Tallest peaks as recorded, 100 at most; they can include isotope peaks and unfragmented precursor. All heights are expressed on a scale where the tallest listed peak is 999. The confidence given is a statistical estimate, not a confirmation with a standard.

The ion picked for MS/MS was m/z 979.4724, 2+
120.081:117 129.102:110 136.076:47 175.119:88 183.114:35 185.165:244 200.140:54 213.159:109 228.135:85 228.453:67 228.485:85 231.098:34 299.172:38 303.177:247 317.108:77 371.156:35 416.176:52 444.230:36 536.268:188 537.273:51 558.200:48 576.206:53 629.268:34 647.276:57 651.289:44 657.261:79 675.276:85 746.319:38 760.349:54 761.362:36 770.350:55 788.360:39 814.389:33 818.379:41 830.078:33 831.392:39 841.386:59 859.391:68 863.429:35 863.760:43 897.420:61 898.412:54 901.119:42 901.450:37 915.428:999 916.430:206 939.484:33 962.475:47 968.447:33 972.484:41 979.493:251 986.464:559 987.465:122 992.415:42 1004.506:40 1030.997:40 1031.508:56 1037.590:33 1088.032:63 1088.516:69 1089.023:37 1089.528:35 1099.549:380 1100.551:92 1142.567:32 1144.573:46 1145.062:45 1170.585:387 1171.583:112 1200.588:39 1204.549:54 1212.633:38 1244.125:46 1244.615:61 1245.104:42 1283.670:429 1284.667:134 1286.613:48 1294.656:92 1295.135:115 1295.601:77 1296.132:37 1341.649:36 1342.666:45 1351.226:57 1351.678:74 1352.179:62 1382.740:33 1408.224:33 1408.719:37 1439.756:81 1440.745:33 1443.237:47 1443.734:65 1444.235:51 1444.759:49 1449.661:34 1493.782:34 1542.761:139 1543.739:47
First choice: GSGDVCGVLALAPGTNAGDGAR (very strong, 99%)
Calculated mass: 1956.9323 Da
Mass error: -1.1 ppm
Intensity explained: 58%
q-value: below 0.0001
Protein: Probable N-acetyltransferase 14 (NAT14, Q8WUY8)
Protein positions: 103-124
Organism: Homo sapiens
Precursor neutral mass: 1956.930 Da
Peak annotations:
175.119 y1
185.165 int. VL-CO
213.159 int. VL
303.177 y3
317.108 b4
416.176 b5
558.200 b7-H2O
576.206 b7
657.261 b8-H2O
675.276 b8
770.350 b9-H2O
788.360 b9
818.379 y9
841.386 b10-H2O
859.391 b10
897.420 y10-H2O
915.428 y10
916.430 y10 M+1
968.447 y11-H2O
972.484 b11
986.464 y11
987.465 y11 M+1
1099.549 y12
1100.551 y12 M+1
1170.585 y13
1171.583 y13 M+1
1283.670 y14
1284.667 y14 M+1
1382.740 y15
1439.756 y16
1542.761 y17

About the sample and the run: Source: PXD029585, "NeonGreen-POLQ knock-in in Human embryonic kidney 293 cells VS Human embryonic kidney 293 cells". This sample is of Homo sapiens origin. Pull-down of endogenously NeonGreen-tagged DNA polymerase theta (Polθ) from nuclear extracts of HEK-293T knock-in cells to identify its binding partners, compared with the same beads incubated in extracts of untagged parental HEK cells. The study addresses how Polθ repairs DNA double-strand breaks in mitosis and interacts with homologous recombination proteins; three independent experiments were analysed. Sample details: strain: HEK-293T; material: nuclear extract; extract: mNeonGreen-Trap immunoprecipitation. Cleaved with trypsin. MS instrument: Orbitrap Exploris 480 | fragmentation: HCD.